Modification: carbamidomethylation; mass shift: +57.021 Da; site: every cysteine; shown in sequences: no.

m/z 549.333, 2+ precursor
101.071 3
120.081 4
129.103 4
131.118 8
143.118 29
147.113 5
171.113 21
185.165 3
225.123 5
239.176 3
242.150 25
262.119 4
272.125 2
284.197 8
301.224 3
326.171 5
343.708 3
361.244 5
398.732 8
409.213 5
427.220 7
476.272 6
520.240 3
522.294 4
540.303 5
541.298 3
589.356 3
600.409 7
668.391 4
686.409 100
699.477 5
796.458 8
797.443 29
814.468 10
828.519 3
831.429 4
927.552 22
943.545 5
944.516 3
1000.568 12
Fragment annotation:
147.113  y1
361.244  y3
476.272  y4
589.356  y5
686.409  y6
343.708  y6++
814.468  y7
927.552  y8
171.113  b2
284.197  b3
129.103  y1-H2O
796.458  y7-H2O
797.443  y7-NH3
398.732  y7-H2O++
143.118  a2
242.150  int(IQ)
326.171  int(PLD)
427.220  int(PLDT)
540.303  int(PLDTI)
101.071  immonium Q
Hits:
* AVIQPLDTIK: secure, 99%
Mods: none; Measured neutral mass: 1096.651 Da; Residues the ladder does not order: A1-V2, T8-I9
Further peaks fit a co-eluting peptide: VGDEVAIVGIK, charge 2, m/z 550.32; its peaks: b3 272.125, y6 600.409, y7 699.477, y8 828.519, y9 943.545, y10 1000.568

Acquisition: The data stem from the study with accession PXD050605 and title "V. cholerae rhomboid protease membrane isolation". Sample source (organism): Vibrio cholerae O1 biovar El Tor str. N16961. Digested with trypsin. Mass spectrometer used: Orbitrap Fusion Lumos.